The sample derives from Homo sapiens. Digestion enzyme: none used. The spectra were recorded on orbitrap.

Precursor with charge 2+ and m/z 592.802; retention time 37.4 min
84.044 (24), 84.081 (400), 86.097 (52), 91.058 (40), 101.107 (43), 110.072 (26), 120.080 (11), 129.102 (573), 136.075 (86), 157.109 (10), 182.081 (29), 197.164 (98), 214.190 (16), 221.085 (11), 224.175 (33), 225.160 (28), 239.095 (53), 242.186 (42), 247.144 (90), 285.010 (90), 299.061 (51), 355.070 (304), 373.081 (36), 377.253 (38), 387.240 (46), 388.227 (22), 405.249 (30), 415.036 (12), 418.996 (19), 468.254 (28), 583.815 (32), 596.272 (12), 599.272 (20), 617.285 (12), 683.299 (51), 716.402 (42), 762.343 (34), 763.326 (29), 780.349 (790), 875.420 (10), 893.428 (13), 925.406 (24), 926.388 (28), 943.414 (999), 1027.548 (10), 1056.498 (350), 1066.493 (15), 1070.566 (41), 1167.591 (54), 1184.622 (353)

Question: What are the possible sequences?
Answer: KIYPSREEY [near certain]

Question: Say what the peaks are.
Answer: 84.044 [Imm-E-H2O], 84.081 [Imm-K-NH3], 86.097 [Imm-L/I], 101.107 [a1], 136.075 [Imm-Y], 182.081 [y1], 214.190 [a2], 224.175 [b2-H2O], 225.160 [b2-NH3], 242.186 [b2], 377.253 [a3], 387.240 [b3-H2O], 405.249 [b3], 596.272 [y4], 683.299 [y5], 762.343 [y6-H2O], 763.326 [y6-NH3], 780.349 [y6], 925.406 [y7-H2O], 926.388 [y7-NH3], 943.414 [y7], 1056.498 [y8]

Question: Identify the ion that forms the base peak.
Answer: The peak at m/z 943.414 belongs to y7, i.e. the last 7 residues (YPSREEY), charge 1+.